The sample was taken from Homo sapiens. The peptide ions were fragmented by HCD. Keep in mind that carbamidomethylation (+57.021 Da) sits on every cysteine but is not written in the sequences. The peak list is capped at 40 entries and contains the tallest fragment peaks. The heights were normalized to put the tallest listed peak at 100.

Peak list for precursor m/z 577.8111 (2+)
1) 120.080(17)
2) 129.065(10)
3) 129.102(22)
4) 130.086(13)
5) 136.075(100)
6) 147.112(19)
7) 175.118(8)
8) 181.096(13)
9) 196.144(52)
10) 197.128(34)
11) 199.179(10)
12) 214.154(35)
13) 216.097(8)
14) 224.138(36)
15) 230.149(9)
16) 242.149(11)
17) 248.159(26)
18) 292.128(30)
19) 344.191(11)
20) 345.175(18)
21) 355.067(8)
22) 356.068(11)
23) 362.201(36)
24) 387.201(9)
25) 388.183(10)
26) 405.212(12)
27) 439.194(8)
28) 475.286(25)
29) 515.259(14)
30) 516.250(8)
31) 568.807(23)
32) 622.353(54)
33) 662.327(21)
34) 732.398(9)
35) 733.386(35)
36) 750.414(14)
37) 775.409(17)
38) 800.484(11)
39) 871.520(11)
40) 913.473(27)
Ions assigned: 136.075 Imm-Y; 622.353 y5; 362.201 y3; 224.138 b2-H2O; 214.154 a2; 733.386 y6-NH3; 292.128 int YQ; 913.473 y7; 248.159 y2; 475.286 y4; 568.807 parent-H2O++; 129.102 y1-H2O; 662.327 b5-H2O; 147.112 y1; 345.175 y3-NH3; 775.409 b6-H2O; 120.080 Imm-F; 515.259 b4-H2O; 750.414 y6; 130.086 y1-NH3; 405.212 b3; 242.149 b2; 344.191 y3-H2O; 388.183 b3-NH3; 230.149 y2-H2O; 732.398 y6-H2O; 387.201 b3-H2O; 216.097 int NT; 439.194 int YQF
Candidate: QLYQFLNTK, probability 99%
Error: -4.8 ppm
From protein: RWD domain-containing protein 2B (RWDD2B, P57060)
Residues: 296-304
Protein's organism: Homo sapiens
Neutral mass: 1153.608 Da
Order not shown by the fragments: Q1-L2